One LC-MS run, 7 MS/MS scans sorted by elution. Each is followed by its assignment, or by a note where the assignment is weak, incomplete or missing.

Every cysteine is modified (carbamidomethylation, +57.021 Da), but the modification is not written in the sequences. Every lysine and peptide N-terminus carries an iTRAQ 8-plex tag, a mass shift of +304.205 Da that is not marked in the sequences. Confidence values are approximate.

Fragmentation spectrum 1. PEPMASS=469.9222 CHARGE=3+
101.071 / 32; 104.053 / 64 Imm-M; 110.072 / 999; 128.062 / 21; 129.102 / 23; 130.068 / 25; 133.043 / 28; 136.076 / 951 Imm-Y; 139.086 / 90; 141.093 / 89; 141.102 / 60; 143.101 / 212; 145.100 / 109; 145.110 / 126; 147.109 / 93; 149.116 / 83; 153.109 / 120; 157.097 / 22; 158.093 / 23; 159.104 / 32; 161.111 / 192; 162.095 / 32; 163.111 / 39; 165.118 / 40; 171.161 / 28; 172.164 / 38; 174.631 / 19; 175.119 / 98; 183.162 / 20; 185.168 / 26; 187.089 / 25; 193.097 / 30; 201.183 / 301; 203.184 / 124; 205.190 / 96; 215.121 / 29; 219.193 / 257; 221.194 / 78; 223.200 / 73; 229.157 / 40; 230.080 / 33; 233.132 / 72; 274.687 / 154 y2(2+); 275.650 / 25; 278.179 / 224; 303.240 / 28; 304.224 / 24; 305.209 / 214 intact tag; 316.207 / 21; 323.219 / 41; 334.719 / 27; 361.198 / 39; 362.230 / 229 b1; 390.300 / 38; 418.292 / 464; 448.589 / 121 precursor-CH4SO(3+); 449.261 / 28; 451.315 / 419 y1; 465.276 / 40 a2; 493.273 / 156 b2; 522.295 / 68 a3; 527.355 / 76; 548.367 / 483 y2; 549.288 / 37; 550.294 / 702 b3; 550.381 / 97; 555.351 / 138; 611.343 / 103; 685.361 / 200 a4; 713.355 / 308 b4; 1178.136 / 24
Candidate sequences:
* GMGYM[Oxidation]PK (85%)
Elemental formula: C48[13C]14H102N14[15N]2O16S2
Bonds covered: 6 of 6
Residues the ladder does not order: none

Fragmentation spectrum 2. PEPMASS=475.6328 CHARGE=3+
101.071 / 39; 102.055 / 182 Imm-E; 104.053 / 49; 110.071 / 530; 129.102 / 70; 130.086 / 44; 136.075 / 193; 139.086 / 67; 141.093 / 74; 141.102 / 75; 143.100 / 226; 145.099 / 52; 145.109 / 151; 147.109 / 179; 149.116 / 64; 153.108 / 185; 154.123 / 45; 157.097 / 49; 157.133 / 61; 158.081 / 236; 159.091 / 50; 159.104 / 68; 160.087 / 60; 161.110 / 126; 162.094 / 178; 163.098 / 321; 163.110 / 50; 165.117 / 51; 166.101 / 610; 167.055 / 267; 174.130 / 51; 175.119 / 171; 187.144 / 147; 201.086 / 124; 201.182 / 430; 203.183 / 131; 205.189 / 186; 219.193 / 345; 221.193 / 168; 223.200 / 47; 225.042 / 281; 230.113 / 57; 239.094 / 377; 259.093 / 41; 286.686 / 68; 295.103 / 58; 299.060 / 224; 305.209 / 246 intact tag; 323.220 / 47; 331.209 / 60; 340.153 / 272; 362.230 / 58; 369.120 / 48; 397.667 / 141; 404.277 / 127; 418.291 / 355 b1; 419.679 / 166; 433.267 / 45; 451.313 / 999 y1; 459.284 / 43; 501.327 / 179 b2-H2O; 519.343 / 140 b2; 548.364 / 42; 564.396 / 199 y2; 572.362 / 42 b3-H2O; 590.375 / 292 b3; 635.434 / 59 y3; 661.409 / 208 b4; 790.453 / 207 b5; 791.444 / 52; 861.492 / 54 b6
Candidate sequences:
* ITAAEALK (90%)
Elemental formula: C50[13C]14H113N15[15N]2O18
Bonds covered: 7 of 7
Residues the ladder does not order: none

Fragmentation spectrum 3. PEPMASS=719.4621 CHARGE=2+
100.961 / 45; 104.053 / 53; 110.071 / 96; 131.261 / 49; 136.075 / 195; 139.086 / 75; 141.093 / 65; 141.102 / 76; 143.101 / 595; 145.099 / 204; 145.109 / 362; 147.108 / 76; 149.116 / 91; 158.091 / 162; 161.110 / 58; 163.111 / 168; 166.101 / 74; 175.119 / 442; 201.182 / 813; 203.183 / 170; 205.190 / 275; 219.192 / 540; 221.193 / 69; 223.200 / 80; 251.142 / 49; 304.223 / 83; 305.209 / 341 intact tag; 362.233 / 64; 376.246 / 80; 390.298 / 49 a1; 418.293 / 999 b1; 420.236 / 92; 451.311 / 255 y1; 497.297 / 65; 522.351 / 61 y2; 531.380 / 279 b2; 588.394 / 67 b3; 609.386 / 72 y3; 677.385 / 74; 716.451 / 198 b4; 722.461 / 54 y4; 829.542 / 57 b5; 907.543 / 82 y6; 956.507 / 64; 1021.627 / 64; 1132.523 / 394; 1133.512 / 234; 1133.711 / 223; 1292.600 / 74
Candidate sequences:
* LLGQLSAK (95%)
Elemental formula: C51[13C]14H116N16[15N]2O17
Bonds covered: 7 of 7
Residues the ladder does not order: none

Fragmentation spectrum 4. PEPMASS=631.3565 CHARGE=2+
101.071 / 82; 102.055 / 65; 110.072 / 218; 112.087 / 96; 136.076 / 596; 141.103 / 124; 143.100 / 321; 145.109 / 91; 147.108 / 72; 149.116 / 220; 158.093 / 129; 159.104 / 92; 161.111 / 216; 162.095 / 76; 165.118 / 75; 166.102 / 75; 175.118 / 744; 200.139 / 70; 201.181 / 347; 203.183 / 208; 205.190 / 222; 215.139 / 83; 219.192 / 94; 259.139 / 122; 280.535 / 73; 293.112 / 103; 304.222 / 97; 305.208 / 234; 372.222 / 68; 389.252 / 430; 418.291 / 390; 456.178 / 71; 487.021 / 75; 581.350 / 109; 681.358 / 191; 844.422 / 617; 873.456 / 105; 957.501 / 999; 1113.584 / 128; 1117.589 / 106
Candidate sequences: no reliable match

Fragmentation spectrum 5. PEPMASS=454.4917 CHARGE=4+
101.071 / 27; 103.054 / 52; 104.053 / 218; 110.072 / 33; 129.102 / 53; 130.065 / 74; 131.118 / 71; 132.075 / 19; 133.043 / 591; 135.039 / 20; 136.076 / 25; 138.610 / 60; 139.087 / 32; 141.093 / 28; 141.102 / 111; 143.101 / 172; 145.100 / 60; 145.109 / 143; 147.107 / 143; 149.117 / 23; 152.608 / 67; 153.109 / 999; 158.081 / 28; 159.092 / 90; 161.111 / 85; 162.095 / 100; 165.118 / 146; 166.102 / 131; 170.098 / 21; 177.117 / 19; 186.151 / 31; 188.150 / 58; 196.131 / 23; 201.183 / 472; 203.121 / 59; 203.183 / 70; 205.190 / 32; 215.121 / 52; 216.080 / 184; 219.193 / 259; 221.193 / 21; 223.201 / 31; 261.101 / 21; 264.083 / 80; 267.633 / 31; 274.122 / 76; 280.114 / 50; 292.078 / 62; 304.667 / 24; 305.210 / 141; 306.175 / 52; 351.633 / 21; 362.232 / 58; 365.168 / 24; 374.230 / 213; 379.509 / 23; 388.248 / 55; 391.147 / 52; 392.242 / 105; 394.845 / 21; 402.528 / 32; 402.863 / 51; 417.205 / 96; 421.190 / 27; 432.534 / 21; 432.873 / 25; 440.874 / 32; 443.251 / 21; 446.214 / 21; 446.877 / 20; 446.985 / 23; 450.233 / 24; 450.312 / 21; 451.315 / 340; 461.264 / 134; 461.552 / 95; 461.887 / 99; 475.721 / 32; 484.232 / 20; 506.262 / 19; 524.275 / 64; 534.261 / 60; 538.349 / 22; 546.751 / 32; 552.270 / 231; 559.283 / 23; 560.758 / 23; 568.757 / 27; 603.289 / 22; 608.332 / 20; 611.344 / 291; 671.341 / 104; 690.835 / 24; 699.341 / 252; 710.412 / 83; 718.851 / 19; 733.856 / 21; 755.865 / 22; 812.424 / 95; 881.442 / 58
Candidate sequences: unidentified

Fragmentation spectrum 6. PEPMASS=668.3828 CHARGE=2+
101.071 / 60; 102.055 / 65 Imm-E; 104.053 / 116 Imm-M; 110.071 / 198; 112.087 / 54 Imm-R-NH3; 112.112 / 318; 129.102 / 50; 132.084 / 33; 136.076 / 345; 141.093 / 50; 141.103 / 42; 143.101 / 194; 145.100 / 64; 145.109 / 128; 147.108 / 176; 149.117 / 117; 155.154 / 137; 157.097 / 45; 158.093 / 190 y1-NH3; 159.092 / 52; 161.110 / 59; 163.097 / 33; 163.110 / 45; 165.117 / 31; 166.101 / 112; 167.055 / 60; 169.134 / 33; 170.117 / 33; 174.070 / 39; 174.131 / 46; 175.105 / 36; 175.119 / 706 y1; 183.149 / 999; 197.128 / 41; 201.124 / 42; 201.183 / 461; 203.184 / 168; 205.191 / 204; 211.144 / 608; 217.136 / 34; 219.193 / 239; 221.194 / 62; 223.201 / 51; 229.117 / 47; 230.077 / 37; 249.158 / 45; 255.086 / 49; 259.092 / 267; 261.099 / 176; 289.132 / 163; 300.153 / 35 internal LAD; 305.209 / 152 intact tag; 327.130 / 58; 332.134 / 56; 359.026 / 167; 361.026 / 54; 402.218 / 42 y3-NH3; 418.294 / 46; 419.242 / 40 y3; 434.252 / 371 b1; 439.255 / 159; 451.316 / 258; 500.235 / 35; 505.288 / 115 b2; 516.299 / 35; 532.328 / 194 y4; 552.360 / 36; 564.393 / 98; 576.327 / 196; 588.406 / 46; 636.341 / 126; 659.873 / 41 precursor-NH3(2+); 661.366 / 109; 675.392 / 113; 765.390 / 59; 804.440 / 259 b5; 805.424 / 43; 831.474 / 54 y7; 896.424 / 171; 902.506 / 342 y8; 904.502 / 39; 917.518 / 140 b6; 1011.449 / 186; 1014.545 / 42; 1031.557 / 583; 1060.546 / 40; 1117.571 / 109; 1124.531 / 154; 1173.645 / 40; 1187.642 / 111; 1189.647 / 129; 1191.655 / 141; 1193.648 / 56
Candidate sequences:
* EALADLMLR (45%)

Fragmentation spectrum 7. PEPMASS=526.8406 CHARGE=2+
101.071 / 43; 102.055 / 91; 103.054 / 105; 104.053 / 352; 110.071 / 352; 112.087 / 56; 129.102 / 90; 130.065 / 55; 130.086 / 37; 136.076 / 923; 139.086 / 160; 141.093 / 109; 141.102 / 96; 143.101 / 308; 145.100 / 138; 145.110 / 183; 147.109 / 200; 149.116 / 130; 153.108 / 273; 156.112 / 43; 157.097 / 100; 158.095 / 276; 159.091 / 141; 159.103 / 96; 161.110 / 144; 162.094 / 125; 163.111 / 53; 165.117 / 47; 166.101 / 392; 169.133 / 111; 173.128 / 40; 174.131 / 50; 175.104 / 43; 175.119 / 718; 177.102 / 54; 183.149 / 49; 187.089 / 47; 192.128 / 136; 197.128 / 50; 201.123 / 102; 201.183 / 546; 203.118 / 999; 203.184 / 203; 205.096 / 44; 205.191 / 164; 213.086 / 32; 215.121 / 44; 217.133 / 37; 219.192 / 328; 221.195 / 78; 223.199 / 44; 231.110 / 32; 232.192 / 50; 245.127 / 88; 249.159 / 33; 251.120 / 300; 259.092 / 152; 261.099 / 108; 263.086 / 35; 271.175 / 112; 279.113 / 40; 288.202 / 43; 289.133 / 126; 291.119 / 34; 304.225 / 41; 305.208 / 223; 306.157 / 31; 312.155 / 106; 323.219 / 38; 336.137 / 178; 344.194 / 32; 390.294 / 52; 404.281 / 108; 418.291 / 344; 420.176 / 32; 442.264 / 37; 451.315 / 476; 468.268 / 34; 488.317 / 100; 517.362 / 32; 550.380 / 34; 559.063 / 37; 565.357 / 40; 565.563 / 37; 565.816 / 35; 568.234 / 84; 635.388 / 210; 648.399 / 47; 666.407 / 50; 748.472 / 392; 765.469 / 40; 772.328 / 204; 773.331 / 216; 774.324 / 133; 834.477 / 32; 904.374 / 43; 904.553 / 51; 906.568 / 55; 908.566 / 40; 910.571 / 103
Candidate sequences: not identified

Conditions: Enzymatic digestion was performed using trypsin. Mass spectrometer used: Q Exactive.